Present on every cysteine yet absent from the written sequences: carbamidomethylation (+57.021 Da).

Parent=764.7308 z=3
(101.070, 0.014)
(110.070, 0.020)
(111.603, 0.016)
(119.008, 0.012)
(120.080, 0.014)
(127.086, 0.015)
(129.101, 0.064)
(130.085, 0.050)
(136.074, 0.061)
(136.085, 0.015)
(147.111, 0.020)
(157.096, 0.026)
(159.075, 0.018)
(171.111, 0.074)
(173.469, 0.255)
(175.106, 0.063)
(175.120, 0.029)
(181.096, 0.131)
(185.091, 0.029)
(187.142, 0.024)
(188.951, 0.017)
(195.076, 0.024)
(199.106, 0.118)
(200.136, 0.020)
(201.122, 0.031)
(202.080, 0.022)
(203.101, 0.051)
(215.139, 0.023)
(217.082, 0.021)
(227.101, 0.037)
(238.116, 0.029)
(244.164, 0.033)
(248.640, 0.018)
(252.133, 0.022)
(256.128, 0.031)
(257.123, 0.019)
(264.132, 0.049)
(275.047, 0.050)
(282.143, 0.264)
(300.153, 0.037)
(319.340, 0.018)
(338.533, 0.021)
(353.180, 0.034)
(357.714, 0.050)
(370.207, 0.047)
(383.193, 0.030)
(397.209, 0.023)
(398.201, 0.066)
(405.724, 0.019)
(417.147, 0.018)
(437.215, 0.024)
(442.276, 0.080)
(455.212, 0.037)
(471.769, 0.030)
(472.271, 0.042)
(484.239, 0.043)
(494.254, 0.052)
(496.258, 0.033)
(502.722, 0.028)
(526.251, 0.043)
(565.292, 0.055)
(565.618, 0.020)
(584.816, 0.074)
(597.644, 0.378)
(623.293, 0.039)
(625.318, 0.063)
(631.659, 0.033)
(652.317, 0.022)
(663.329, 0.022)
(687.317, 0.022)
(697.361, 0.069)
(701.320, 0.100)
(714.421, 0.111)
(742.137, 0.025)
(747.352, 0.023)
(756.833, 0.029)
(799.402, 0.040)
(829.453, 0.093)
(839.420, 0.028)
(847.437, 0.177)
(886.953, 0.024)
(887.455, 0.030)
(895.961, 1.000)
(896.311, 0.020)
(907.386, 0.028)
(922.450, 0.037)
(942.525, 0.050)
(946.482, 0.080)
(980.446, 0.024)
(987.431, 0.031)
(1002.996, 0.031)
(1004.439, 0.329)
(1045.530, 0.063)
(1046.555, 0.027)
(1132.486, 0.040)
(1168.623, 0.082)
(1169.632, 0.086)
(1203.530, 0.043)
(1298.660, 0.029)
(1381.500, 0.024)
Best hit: TTPTTPPALDEPEIN[Deamidated]GSKPAVR (prob. 99%)
Mods: deamidation on N15; Elemental formula: C99H162N26O36; Error: +2.6 ppm; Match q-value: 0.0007; Taxon: Labeo rohita; Precursor neutral mass: 2291.171 Da; Residues whose order the peaks leave open: P7-E11, P12-E13, G16-K18, P19-V21
Ion assignments: y1 175.120, y4 442.276, y7 714.421, y7 2+ 357.714, y8 829.453, y9 942.525, y9 2+ 471.769, y11 1168.623, y11 2+ 584.816, y16 2+ 847.437, y17 2+ 895.961, y18 2+ 946.482, y20 2+ 1045.530, y20 3+ 697.361, b2 203.101, b3 300.153, y17-H2O 2+ 886.953, y17-NH3 2+ 887.455, b2-H2O 185.091, b3-H2O 282.143, b4-H2O 383.193, b5-H2O 484.239, a2 175.106, internal AV 171.111, internal TP-H2O 181.096, internal TP 199.106, internal EP 227.101, internal GSKP 370.207, internal LDEP 455.212, internal PTTPP 494.254, internal PALDE 526.251, internal PTTPPA 565.292, y11 13C 1169.632

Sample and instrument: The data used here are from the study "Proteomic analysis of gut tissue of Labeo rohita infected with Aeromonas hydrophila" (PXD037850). Species of origin: Labeo rohita. Digestion of the proteins employed trypsin. Acquisition details: instrument Orbitrap Fusion, fragmentation HCD.